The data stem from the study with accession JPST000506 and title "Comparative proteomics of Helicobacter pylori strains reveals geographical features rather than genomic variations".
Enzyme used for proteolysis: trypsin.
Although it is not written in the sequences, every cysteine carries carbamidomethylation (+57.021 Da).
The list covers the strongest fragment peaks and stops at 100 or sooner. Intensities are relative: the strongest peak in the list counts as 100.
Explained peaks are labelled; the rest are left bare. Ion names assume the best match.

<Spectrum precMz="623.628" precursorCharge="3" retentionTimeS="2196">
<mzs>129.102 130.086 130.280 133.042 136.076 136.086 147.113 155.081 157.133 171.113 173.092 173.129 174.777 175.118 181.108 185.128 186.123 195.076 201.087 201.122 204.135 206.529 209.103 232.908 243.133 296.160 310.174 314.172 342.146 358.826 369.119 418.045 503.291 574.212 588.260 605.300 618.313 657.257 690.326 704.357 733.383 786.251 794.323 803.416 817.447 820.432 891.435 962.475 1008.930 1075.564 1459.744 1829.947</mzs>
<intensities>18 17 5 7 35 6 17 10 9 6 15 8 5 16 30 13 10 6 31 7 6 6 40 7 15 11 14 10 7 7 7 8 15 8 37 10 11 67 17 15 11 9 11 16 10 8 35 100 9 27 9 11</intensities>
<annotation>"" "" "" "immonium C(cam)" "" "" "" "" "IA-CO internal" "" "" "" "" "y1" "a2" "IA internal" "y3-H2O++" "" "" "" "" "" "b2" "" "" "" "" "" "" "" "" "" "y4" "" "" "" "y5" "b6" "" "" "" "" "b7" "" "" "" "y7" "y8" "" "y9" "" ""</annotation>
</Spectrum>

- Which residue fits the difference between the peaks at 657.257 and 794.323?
  Taking the difference yields 137.066, in agreement with histidine (H), residue mass 137.059.

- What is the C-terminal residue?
  Arginine, R.

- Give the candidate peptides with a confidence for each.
  HAFDADHIACIDNTIR 0.99

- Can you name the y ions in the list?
  y1, y4, y5, y7, y8 and y9.

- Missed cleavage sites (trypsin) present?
  There are none.